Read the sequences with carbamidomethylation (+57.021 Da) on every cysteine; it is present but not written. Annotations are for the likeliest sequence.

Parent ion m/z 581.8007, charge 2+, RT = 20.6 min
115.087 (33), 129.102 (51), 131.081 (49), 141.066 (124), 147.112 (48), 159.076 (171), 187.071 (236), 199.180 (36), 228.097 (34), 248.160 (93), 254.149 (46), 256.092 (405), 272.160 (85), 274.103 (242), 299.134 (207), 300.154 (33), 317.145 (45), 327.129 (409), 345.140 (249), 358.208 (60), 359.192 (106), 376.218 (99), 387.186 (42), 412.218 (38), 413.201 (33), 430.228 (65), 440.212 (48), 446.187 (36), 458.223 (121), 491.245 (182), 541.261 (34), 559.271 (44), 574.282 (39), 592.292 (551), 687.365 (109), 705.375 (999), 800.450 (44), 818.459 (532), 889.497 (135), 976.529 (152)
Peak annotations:
y1-H2O: 129.10
y1: 147.11
a2: 159.08
b2: 187.07
y2: 248.16
int. SAI-H2O: 254.15
b3-H2O: 256.09
int. SAI: 272.16
b3: 274.10
a4: 317.15
b4-H2O: 327.13
b4: 345.14
y3-H2O: 358.21
y3-NH3: 359.19
y3: 376.22
int. DSAI: 387.19
a5: 430.23
b5-H2O: 440.21
int. TDQT: 446.19
b5: 458.22
y4: 491.25
y5-H2O: 574.28
y5: 592.29
y6-H2O: 687.37
y6: 705.38
y7-H2O: 800.45
y7: 818.46
y8: 889.50
y9: 976.53
Putative peptide: ADSAILTDQTK
Confidence: 99%
Modifications: none
Formula: C48H83N13O20
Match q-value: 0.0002
From protein: Protein unc-45 homolog B (UNC45B, Q8IWX7)
Protein positions: 640-650
Species: Homo sapiens
Neutral mass: 1161.587 Da
Residues the ladder does not order: A1-D2

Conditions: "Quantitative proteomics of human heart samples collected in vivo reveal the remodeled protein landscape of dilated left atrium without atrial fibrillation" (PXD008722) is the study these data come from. The analysed material came from Homo sapiens. The proteins underwent trypsin digestion. Recorded with HCD fragmentation (instrument: Q Exactive).